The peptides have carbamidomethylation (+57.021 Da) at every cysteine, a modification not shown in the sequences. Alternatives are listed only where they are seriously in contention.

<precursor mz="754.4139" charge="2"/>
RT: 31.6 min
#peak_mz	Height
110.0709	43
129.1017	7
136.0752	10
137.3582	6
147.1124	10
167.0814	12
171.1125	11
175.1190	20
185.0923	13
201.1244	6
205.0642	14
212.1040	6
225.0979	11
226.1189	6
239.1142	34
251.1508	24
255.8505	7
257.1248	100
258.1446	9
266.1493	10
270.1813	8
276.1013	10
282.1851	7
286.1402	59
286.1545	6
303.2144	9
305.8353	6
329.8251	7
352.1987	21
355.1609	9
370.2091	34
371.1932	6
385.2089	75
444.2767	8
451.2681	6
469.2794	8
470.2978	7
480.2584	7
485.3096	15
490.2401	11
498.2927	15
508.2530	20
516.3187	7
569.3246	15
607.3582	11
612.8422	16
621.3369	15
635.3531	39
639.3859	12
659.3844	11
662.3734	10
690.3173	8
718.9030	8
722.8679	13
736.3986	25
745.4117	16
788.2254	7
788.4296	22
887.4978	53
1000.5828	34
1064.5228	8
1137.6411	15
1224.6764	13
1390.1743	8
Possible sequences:
1. (+26)-ASVSHLVENIEKR	55%
Marked peaks:
  110.07 H immonium
  167.08 b2-H2O
  175.12 y1
  185.09 b2
  266.15 b3-H2O
  303.21 y2
  371.19 b4
  480.26 a5
  490.24 b5-H2O
  508.25 b5
  569.32 y9^2
  612.84 y10^2
  621.34 b6
  659.38 y5
  662.37 y11^2
  745.41 precursor-H2O^2
  788.43 y6
  887.50 y7
  1000.58 y8
  1137.64 y9
  1224.68 y10

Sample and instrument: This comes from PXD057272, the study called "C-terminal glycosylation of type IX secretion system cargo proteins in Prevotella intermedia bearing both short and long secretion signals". Sampled organism(s): Prevotella intermedia ATCC 25611 = DSM 20706. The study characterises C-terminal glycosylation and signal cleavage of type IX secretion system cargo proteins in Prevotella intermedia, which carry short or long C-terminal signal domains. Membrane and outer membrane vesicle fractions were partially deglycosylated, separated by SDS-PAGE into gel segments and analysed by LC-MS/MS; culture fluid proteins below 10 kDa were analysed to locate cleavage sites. Recorded for this sample: strain: ATCC 25611; medium: brain-heart infusion and tryptic soy broth with hemin, vitamin K and cysteine; time: 24 h growth. The peptides come from proteins digested with trypsin. These spectra were measured on Orbitrap Fusion Lumos.